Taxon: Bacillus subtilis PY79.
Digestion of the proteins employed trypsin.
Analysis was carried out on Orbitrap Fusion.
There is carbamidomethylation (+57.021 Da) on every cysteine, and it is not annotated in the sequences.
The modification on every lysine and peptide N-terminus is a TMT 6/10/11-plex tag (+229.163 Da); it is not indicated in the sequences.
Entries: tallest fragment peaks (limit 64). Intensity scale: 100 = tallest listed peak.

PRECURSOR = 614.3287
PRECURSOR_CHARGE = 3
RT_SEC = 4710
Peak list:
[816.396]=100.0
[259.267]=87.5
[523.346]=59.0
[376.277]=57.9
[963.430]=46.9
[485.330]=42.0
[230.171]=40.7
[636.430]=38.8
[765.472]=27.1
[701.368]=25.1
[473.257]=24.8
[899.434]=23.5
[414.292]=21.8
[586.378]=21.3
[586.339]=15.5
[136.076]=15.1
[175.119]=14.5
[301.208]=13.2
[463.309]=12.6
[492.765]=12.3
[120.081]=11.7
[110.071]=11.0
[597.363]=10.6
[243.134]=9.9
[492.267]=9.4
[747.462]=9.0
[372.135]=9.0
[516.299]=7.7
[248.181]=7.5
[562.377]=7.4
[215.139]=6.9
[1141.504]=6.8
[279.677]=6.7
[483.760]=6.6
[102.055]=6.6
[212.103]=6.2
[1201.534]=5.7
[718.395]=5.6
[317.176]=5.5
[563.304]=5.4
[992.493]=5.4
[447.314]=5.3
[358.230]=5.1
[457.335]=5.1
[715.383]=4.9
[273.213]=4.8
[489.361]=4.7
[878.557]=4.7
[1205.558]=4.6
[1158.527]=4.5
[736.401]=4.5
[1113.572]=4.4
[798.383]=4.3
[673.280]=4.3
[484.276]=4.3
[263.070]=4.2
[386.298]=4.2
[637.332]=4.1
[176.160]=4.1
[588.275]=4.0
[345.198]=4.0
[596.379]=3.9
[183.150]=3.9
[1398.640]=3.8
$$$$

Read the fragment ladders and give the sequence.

The precursor at m/z 614.3287, charge 3+, has a neutral mass of 1839.964 Da.

Start at 19.018 (water plus a proton) and follow the y series from the C-terminus:
y1 376.277: +357.259 = K(+229.16)
y2 523.346: +147.069 = F
y3 636.430: +113.084 = L/I
y4 765.472: +129.042 = E
y5 878.557: +113.085 = L/I
From: last y ion; to: whole peptide (MH+); difference: 962.41 = a stretch that the mass alone does not identify

From the N-terminus, the b series, with one proton (1.007) as its origin:
b1 358.230: +357.223 = Q with the terminal +229.16
b2 473.257: +115.027 = D
b3 586.339: +113.082 = L/I
b4 701.368: +115.029 = D
b5 816.396: +115.028 = D
b6 963.430: +147.034 = M(+15.99)
b8 1205.558: +242.128 = a gap (could be E + L/I, in either order)
Delta (MH+ - H2O - last b): 617.40 = a stretch that the mass alone does not identify

The matching sequence is QDIDDM[Oxidation]IELFK, which has a calculated mass of 1839.969 Da. These steps cannot tell L from I.

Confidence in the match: very high
Interpreted peaks:
immonium E	102.06
immonium F	120.08
internal IE-CO	215.14
whole tag	230.17
internal IE	243.13
internal DM[Oxidation]	263.07
b1	358.23
y1	376.28
b2	473.26
y2	523.35
b3	586.34
y3	636.43
b4	701.37
y4-H2O	747.46
y4	765.47
b5-H2O	798.38
b5	816.40
y5	878.56
b6-CH4SO	899.43
b6	963.43
b8	1205.56